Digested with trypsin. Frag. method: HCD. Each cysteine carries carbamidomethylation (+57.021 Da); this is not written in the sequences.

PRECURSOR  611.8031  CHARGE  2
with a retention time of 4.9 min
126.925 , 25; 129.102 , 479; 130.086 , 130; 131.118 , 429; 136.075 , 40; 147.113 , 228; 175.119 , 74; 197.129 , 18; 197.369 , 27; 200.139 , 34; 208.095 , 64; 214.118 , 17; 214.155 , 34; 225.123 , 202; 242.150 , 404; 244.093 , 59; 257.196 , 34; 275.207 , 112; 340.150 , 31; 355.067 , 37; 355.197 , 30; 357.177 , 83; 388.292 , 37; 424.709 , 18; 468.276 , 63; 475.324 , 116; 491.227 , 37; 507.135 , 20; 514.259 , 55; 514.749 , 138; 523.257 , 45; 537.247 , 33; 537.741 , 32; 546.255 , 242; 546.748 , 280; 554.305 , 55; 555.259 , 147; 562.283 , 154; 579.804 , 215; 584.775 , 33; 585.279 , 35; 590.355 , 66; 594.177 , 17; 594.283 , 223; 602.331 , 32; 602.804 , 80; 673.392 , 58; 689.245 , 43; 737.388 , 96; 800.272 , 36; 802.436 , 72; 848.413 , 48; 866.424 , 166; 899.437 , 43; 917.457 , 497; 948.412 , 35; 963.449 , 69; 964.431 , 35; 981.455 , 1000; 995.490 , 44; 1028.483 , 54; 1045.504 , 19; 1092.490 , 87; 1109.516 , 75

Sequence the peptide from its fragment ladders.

From precursor m/z 611.8031 and charge 2+, the neutral mass comes to 1221.592 Da.

From the C-terminus, the y series, with water plus one proton (19.018) as its origin:
y1 147.113: +128.095 = K
y2 275.207: +128.094 = K
y3 388.292: +113.085 = L/I
y4 475.324: +87.032 = S
y5 590.355: +115.031 = D
y6 737.388: +147.033 = M(+15.99)
y7 866.424: +129.036 = E
y8 981.455: +115.031 = D
y9 1109.516: +128.061 = Q
Step from the final y ion to the whole peptide (MH+): 113.08 = L/I

Starting from a proton (1.007), the b series reads from the N-terminus:
b2 242.150: +241.143 = a gap that may be L/I + Q (this step gives no order)
b3 357.177: +115.027 = D

matched_peptide = LQDEM[+15.9949]DSLKK; calculated_mass = 1221.591 Da. Note that the steps do not separate L from I.

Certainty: 99%
Interpreted peaks: 981.455 is y8, 917.457 is y8-CH4SO, 129.102 is y1-H2O, 242.150 is b2, 546.748 is y9-NH3++, 546.255 is y9-H2O++, 147.113 is y1, 579.804 is precursor-CH4SO++, 225.123 is b2-NH3, 866.424 is y7, 555.259 is y9++, 130.086 is y1-NH3, 475.324 is y4, 275.207 is y2, 737.388 is y6, 1092.490 is y9-NH3, 357.177 is b3, 602.804 is precursor-H2O++, 1109.516 is y9, 963.449 is y8-H2O, 590.355 is y5, 244.093 is int(QD), 673.392 is y6-CH4SO, 848.413 is y7-H2O, 491.227 is y8++, 388.292 is y3, 964.431 is y8-NH3, 214.155 is a2, 257.196 is y2-H2O, 340.150 is b3-NH3, 424.709 is y7-H2O++